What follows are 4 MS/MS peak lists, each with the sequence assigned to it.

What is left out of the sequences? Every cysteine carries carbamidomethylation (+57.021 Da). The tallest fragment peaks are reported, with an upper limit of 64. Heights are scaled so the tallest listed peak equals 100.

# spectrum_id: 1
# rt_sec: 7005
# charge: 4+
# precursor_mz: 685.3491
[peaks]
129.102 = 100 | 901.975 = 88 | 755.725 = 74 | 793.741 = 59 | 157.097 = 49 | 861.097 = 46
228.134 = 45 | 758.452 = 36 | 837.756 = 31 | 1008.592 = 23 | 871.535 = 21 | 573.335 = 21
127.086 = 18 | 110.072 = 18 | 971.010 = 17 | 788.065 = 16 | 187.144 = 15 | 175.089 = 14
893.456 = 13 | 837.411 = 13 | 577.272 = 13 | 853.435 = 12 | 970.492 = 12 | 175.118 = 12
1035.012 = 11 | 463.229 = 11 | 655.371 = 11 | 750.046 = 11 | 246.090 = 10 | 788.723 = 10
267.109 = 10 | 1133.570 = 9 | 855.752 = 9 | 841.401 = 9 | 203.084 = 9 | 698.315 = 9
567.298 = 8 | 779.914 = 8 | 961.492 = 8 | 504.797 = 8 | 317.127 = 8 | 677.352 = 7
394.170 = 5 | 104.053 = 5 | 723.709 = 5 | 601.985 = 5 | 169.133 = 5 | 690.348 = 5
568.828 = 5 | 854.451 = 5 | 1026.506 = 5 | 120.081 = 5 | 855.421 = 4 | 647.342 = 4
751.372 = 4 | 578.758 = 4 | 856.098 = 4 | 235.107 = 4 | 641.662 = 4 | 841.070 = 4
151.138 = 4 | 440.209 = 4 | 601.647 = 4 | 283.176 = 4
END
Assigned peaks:
m/z 104.053: Imm-M
m/z 110.072: Imm-H
m/z 120.081: Imm-F
m/z 129.102: a2
m/z 157.097: b2
m/z 175.089: int AM-CO
m/z 175.118: y1
m/z 203.084: int AM
m/z 228.134: b3
m/z 246.090: int MN
m/z 267.109: int EH
m/z 283.176: int GKP
m/z 317.127: int AMN
m/z 463.229: int PVEH
m/z 504.797: y9++
m/z 568.828: y10++
m/z 573.335: y5
m/z 577.272: b17+++
m/z 601.647: y17+++
m/z 601.985: y17+++ M+1
m/z 647.342: y18+++
m/z 690.348: y19+++
m/z 755.725: y21+++
m/z 758.452: y7
m/z 779.914: y15++
m/z 793.741: y22+++
m/z 837.411: y23+++
m/z 853.435: y16++
m/z 861.097: y24+++
m/z 871.535: y8
m/z 893.456: y17-NH3++
m/z 901.975: y17++
m/z 961.492: y18-H2O++
m/z 970.492: y18++
m/z 1008.592: y9
m/z 1026.506: y19-NH3++
m/z 1035.012: y19++
Call: GVAMNPVEHPFGGGNHQHIGKPSTIR isolated at M+1
Estimated confidence: strong
Intensity explained: 77% | Backbone bonds with an ion: 15 of 25 | Species: Homo sapiens | Measured neutral mass: 2737.367 Da (M+1 peak) | Stretches of unproven order: G1-V2, P6-V7, G12-H16, G20-K21, P22-I25

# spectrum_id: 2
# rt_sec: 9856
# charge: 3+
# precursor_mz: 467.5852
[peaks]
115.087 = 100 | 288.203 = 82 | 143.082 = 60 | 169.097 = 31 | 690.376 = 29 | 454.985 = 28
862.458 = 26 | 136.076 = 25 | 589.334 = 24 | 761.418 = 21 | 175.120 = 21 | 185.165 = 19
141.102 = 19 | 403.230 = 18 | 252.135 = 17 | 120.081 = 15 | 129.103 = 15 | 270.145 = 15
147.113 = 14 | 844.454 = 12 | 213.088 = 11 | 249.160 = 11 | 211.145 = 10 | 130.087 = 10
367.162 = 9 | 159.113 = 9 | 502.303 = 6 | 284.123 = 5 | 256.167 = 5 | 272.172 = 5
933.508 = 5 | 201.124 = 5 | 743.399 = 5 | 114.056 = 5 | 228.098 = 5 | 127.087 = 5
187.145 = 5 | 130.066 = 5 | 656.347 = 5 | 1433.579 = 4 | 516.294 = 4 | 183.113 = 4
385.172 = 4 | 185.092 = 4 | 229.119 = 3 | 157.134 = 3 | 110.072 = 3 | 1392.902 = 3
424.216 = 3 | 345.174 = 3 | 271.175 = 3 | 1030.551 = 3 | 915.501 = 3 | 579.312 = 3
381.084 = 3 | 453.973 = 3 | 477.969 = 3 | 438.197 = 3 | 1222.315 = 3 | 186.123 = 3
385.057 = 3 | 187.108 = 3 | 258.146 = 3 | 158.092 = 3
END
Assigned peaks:
m/z 115.087: a1
m/z 141.102: int PA-CO
m/z 143.082: b1
m/z 158.092: y1-NH3
m/z 159.113: int SV-CO
m/z 169.097: int PA
m/z 175.120: y1
m/z 185.092: int DP-CO
m/z 187.108: int SV
m/z 201.124: int ID-CO
m/z 213.088: int DP
m/z 229.119: int ID
m/z 252.135: int PAT-H2O
m/z 256.167: b2
m/z 270.145: int PAT
m/z 271.175: y2-NH3
m/z 284.123: int DPA
m/z 288.203: y2
m/z 385.172: int DPAT
m/z 403.230: y3
m/z 502.303: y4
m/z 589.334: y5
m/z 690.376: y6
m/z 743.399: y7-H2O
m/z 761.418: y7
m/z 844.454: y8-H2O
m/z 862.458: y8
m/z 915.501: y9-H2O
m/z 933.508: y9
m/z 1030.551: y10
Call: [Carbamyl]-VIDPATATSVDLR
Estimated confidence: very strong
Mass error: +2.2 ppm | Intensity explained: 69% | Backbone bonds with an ion: 12 of 12 | Species: Homo sapiens | Measured neutral mass: 1399.734 Da | Stretches of unproven order: none

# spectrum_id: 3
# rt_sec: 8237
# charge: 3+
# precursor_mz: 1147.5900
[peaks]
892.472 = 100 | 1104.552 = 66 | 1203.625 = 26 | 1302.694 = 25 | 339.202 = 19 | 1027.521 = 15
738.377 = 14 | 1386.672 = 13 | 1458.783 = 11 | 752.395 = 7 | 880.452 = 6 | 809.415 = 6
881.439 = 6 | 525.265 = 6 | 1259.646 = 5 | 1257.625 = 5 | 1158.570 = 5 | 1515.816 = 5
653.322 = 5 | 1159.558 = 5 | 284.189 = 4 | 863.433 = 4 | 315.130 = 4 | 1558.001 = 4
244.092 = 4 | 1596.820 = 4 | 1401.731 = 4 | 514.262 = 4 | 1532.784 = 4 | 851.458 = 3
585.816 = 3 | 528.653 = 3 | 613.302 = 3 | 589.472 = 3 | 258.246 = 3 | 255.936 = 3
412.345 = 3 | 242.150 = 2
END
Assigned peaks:
m/z 242.150: int LQ
m/z 244.092: int QD
m/z 315.130: int QGE
m/z 339.202: int PIQ
m/z 525.265: b5
m/z 738.377: b7
m/z 809.415: b8
m/z 863.433: b9-NH3
m/z 880.452: b9
m/z 892.472: y8
m/z 1027.521: b10
m/z 1104.552: y10
m/z 1158.570: b11
m/z 1203.625: y11
m/z 1257.625: b12
m/z 1302.694: y12
m/z 1386.672: b13
m/z 1401.731: y13
m/z 1458.783: y14
m/z 1596.820: b15
Call: ALQDPNVAAFMVEPIQGEAGVVVPDPGYLMGVR isolated at M+1
Estimated confidence: strong
Intensity explained: 83% | Backbone bonds with an ion: 15 of 32 | Species: Homo sapiens | Measured neutral mass: 3439.748 Da (M+1 peak) | Stretches of unproven order: A1-P5, N6-V7, P14-I15, Q16-A19, P24-D25, P26-R33

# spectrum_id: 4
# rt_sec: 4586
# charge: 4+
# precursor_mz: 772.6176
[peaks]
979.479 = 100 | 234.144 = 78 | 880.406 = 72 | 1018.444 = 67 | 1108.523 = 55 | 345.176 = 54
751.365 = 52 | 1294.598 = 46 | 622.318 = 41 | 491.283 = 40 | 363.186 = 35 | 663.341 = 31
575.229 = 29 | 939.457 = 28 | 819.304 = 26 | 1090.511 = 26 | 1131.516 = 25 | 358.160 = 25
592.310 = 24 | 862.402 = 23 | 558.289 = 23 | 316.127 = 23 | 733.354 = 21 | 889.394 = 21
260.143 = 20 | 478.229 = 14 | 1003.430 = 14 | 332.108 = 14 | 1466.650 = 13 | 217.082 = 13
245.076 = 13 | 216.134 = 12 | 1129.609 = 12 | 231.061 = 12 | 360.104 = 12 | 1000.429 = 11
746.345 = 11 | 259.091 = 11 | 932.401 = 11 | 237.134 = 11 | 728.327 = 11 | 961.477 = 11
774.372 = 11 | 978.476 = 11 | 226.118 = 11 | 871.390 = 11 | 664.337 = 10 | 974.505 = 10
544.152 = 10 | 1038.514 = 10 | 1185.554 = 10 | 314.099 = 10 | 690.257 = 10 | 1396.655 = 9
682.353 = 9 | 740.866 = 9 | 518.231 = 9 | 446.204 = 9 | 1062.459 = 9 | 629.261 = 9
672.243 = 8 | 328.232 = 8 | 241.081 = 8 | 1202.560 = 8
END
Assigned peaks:
m/z 216.134: y2-H2O
m/z 217.082: int DT
m/z 231.061: int DD
m/z 234.144: y2
m/z 241.081: int EE-H2O
m/z 245.076: int DE
m/z 259.091: int EE
m/z 260.143: int MK
m/z 314.099: int DDT-H2O
m/z 316.127: int WE
m/z 328.232: b3
m/z 332.108: int DDT
m/z 345.176: y3-H2O
m/z 358.160: int DEI
m/z 360.104: int DDE
m/z 363.186: y3
m/z 478.229: int AKYD
m/z 491.283: y4
m/z 518.231: int EEMK
m/z 558.289: b5
m/z 622.318: y5
m/z 733.354: y6-H2O
m/z 751.365: y6
m/z 774.372: b7
m/z 862.402: y7-H2O
m/z 871.390: b8-H2O
m/z 880.406: y7
m/z 889.394: b8
m/z 961.477: y8-H2O
m/z 979.479: y8
m/z 1000.429: b9-H2O
m/z 1018.444: b9
m/z 1090.511: y9-H2O
m/z 1108.523: y9
m/z 1131.516: b10
m/z 1202.560: b11
m/z 1294.598: y10
Call: AKKDDTDDEIAKYDGKWEVEEMKESK
Estimated confidence: very strong
Mass error: +0.7 ppm | Intensity explained: 74% | Backbone bonds with an ion: 16 of 25 | Species: Homo sapiens | Measured neutral mass: 3086.441 Da | Stretches of unproven order: A1-K3, T6-D7, K12-K16, S25-K26

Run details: Organism of origin: Homo sapiens. Proteolysis was carried out with trypsin. Fragmentation by HCD.